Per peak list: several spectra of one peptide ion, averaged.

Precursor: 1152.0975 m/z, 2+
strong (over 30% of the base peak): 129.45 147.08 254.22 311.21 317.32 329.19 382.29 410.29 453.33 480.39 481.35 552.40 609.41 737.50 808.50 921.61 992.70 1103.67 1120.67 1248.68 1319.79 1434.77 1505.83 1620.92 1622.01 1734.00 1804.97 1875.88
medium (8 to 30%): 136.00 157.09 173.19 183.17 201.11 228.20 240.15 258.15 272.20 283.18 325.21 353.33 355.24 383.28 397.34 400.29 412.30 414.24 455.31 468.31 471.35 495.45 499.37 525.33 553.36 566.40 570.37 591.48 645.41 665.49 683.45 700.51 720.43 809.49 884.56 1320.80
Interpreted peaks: 808.50 y7, 311.21 b4-H2O, 1620.92 y15, 481.35 b6-H2O, 1319.79 y12, 737.50 y6, 921.61 y8, 992.70 y9, 480.39 y4, 1505.83 y14, 552.40 b7-H2O, 410.29 b5-H2O, 1434.77 y13, 1248.68 y11, 329.19 b4, 609.41 y5, 1622.01 y15 M+1, 1120.67 y10, 1804.97 y17, 1734.00 y16, 317.32 y3, 1103.67 y10-NH3, 1875.88 y18, 147.08 y1, 665.49 b8-H2O, 720.43 y6-NH3, 570.37 b7, 1320.80 y12 M+1, 471.35 a6, 400.29 a5, 157.09 b2, 809.49 y7 M+1, 553.36 b7-H2O M+1, 228.20 b3, 499.37 b6, 683.45 b8, 591.48 y5-H2O
Likeliest peptide: GVATVAALDADAQQALAQEYGIK (prob. 0.99)
Molecular formula: C100H163N27O35 | Share of listed intensity explained: 69% | Bond coverage: 20 of 22

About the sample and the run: The sample was obtained from Zea mays. MS/MS fragmentation: HCD. Fragment m/z values are accurate only to about 0.5.